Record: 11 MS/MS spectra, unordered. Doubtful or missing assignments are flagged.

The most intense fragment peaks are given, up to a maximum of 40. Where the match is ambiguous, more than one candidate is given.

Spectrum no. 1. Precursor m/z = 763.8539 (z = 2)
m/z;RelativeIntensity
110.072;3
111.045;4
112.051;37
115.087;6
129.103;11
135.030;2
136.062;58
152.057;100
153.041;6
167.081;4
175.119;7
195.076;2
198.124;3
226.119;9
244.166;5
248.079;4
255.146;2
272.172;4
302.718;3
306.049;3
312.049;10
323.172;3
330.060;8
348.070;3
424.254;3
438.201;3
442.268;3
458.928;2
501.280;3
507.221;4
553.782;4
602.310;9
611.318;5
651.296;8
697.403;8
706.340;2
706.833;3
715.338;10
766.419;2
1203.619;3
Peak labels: y12++ at 715.338; b2+ at 226.119; y11-H3PO4++ at 602.310; y11++ at 651.296; y6+ at 697.403; y1+ at 175.119; y2+ at 272.172; y10-H3PO4++ at 553.782; int PPQD at 438.201; y11-H3PO4+ at 1203.619; y4+ at 501.280; a2+ at 198.124; b3+ at 323.172; y2-NH3+ at 255.146; y7-H3PO4+ at 766.419
Peptide candidates:
#1 PQPPQDS(ph)PVTQPR: 0.99
Share of listed intensity explained: 21%; Bonds covered: 7 of 12

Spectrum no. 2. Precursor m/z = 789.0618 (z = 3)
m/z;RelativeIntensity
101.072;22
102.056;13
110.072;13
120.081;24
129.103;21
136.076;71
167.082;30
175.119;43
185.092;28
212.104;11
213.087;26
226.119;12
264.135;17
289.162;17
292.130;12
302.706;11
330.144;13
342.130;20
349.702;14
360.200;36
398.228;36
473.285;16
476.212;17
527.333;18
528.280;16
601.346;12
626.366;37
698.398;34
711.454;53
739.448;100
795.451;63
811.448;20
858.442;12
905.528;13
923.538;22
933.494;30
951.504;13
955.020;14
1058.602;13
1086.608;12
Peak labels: no ion series assigned
Peptide candidates: unassigned

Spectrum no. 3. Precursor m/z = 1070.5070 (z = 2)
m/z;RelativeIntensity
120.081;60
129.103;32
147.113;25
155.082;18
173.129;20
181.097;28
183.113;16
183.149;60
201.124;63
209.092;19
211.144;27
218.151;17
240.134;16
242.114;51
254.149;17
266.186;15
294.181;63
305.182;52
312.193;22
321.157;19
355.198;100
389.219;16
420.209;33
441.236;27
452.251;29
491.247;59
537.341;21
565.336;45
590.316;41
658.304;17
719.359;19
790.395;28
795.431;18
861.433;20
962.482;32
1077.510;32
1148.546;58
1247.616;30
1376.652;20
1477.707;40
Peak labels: b4-H3PO4+ at 355.198; b2+ at 201.124; int PIT-H2O at 294.181; int PI-CO at 183.149; y5+ at 491.247; y12+ at 1148.546; y3+ at 305.182; b6-H3PO4+ at 565.336; y6+ at 590.316; y15+ at 1477.707; y4+ at 420.209; y1-H2O+ at 129.103; y11+ at 1077.510; y10+ at 962.482; y13+ at 1247.616; b5-H3PO4+ at 452.251; y8+ at 790.395; int PITE at 441.236; int PI at 211.144; y1+ at 147.113; int PIT at 312.193; y9+ at 861.433; y14+ at 1376.652; a2+ at 173.129; y7+ at 719.359; b8-H3PO4+ at 795.431; y2+ at 218.151; b3-H2O+ at 254.149; b2-H2O+ at 183.113
Peptide candidates:
#1 LSAT(ph)PITEVADTAAEVADSAK: 0.95
Share of listed intensity explained: 79%; Bonds covered: 16 of 20

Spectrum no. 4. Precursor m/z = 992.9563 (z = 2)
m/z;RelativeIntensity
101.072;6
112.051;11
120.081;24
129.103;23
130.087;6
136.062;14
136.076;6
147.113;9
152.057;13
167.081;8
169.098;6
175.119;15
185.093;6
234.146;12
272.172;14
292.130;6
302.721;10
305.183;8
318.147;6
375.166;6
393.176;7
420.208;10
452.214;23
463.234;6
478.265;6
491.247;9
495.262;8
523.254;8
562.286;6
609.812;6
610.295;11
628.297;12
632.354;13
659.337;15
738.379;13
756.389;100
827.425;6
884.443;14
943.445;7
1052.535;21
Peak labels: no ion series assigned
Peptide candidates: no confident match

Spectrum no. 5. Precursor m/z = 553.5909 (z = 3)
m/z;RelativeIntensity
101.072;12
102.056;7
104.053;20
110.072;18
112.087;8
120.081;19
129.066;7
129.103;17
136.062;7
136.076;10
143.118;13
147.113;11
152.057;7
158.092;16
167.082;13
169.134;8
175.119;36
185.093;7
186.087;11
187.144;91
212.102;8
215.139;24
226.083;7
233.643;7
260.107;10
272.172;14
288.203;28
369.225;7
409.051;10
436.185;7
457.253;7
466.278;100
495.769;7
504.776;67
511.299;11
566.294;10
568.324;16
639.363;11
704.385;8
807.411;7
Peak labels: no ion series assigned
Peptide candidates: unassigned

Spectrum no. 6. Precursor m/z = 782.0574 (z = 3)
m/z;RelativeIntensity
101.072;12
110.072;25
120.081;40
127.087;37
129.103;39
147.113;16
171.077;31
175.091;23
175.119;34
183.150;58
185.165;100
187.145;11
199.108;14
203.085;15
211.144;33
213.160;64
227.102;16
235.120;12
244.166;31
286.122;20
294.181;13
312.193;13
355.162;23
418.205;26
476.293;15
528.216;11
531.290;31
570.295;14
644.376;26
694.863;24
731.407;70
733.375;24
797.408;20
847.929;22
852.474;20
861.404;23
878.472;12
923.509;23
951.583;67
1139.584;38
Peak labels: a2+ at 185.165; b2+ at 213.160; int PL-CO at 183.150; y10+ at 1139.584; y1+ at 175.119; int PL at 211.144; y4+ at 531.290; y3+ at 418.205; y5+ at 644.376; immonium H at 110.072; y14-H3PO4++ at 733.375; y8+ at 923.509; y17-H3PO4++ at 847.929; y16-H3PO4++ at 797.408; y7+ at 852.474; int EP at 227.102; int EP-CO at 199.108; y10++ at 570.295; int PLT at 312.193; int PLT-H2O at 294.181
Peptide candidates:
#1 IVEPLTGAGS(ph)TVSEAAHLINER: 0.75
#2 IVEPLTGAGST(ph)VSEAAHLINER: 0.25

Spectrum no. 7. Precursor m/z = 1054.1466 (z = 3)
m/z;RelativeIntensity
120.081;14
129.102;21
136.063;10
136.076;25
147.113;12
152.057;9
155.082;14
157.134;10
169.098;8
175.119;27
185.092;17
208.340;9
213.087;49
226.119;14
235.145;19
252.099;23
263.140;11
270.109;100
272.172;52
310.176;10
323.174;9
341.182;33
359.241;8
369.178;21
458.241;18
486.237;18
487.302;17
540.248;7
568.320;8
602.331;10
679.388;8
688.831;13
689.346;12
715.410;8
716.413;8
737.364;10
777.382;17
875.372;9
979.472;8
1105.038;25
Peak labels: no ion series assigned
Peptide candidates: unknown

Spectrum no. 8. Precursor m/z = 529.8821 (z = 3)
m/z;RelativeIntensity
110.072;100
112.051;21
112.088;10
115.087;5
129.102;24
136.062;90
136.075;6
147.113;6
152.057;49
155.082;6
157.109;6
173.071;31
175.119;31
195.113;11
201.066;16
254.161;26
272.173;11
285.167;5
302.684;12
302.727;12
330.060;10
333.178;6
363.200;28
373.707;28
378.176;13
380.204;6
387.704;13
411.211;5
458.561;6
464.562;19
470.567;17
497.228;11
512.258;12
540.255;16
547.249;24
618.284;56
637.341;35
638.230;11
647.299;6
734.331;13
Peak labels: immonium H at 110.072; y6-H3PO4+ at 618.284; b7-H3PO4+ at 637.341; y1+ at 175.119; y3+ at 363.200; b2+ at 254.161; y5-H3PO4+ at 547.249; b8-H3PO4++ at 387.704; y7-H3PO4++ at 378.176; precursor-H3PO4+++ at 497.228; immonium R-NH3 at 112.088; y1-H2O+ at 157.109; b4-H3PO4+ at 380.204; int PG at 155.082
Peptide candidates:
#1 RPGS(ph)LSGHAS(ph)DTSR: 0.50
#2 RPGSLS(ph)GHAS(ph)DTSR: 0.45

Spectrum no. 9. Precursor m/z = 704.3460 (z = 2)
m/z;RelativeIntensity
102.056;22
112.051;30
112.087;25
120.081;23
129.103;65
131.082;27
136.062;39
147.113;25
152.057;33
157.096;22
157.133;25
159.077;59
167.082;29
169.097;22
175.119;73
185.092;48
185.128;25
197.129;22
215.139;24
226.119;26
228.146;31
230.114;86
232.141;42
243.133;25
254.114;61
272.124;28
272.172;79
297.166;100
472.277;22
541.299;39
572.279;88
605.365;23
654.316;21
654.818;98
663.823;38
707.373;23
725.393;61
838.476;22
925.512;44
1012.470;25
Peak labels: y2+ at 272.172; y1+ at 175.119; b3-H2O+ at 254.114; y7-H3PO4+ at 725.393; b2+ at 185.092; y9-H3PO4+ at 925.512; b2-H2O+ at 167.082; b3+ at 272.124; immonium R-NH3 at 112.087; y8-H3PO4+ at 838.476; a2+ at 157.096
Peptide candidates:
#1 PSSISISS(ph)PISPR: 0.50
#2 PSSISISSPIS(ph)PR: 0.35
#3 PSSISIS(ph)SPISPR: 0.10

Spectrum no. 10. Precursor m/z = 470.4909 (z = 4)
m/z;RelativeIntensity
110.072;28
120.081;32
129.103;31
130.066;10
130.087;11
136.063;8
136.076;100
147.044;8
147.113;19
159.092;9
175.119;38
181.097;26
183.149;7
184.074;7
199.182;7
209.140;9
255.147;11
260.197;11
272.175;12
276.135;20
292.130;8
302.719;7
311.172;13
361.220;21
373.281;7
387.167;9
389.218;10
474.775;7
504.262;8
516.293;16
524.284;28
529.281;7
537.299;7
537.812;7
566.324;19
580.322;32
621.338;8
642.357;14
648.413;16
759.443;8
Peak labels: no ion series assigned
Peptide candidates: not identified

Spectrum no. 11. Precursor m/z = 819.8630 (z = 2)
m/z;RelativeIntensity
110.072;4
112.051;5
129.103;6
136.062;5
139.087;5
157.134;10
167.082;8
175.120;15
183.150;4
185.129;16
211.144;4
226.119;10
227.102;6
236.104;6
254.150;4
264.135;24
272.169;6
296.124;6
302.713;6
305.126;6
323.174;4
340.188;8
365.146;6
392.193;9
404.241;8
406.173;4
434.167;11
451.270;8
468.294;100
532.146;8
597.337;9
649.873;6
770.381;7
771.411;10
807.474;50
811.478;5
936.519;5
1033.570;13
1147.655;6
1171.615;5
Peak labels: y4+ at 468.294; y7+ at 807.474; b2+ at 185.129; y1+ at 175.120; y9+ at 1033.570; a2+ at 157.134; y5+ at 597.337; int EPL at 340.188; y4-NH3+ at 451.270; y7++ at 404.241; int PE at 227.102; y8+ at 936.519; b3-H3PO4+ at 254.150; int PL at 211.144; int PL-CO at 183.150
Peptide candidates:
#1 LAS(ph)SS(ph)PEPLEPPVR: 0.45
#2 LASS(ph)S(ph)PEPLEPPVR: 0.35
#3 LAS(ph)S(ph)SPEPLEPPVR: 0.15

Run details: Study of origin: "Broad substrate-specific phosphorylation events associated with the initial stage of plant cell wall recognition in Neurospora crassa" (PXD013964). Sample source (organism): Neurospora crassa. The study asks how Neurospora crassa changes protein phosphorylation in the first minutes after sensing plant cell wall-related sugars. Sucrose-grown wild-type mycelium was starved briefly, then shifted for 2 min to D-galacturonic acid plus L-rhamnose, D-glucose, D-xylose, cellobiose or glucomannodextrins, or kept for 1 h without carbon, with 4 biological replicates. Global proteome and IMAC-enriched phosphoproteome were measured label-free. Instrument: Q Exactive.